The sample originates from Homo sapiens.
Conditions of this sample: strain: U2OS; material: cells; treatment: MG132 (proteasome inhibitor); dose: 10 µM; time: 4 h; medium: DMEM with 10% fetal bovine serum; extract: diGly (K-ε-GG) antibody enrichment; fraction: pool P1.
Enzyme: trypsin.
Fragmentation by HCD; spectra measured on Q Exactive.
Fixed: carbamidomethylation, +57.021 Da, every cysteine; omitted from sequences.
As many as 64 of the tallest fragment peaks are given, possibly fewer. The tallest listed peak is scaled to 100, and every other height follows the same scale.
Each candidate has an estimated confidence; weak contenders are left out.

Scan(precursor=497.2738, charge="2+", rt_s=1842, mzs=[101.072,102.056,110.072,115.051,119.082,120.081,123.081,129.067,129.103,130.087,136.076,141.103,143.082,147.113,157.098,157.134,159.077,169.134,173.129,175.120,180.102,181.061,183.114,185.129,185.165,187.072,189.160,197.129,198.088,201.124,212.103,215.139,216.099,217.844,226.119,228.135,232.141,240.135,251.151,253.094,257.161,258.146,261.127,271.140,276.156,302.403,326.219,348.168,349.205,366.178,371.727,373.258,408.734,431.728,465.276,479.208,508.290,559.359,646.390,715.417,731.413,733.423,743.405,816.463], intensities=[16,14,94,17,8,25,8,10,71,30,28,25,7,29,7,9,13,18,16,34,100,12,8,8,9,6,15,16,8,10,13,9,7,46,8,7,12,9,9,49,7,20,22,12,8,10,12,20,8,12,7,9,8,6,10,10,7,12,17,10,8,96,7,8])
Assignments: 175.12: y1, 373.26: y3, 559.36: y5, 646.39: y6, 733.42: y7, 261.13: b2, 257.16: y2-NH3, 715.42: y7-H2O, 816.46: y8-CH4SO, 431.73: y8-H2O^2, 197.13: b2-CH4SO, 465.28: parent-CH4SO^2
Best match: LM[+15.9949]SSSVVVR [99%]
Modified residues: oxidation on M2
Chemical formula: C41H76N12O14S
Monoisotopic mass: 992.5325 Da
Precursor error: +0.6 ppm
Stretches of unproven order: L1-M2, S5-V6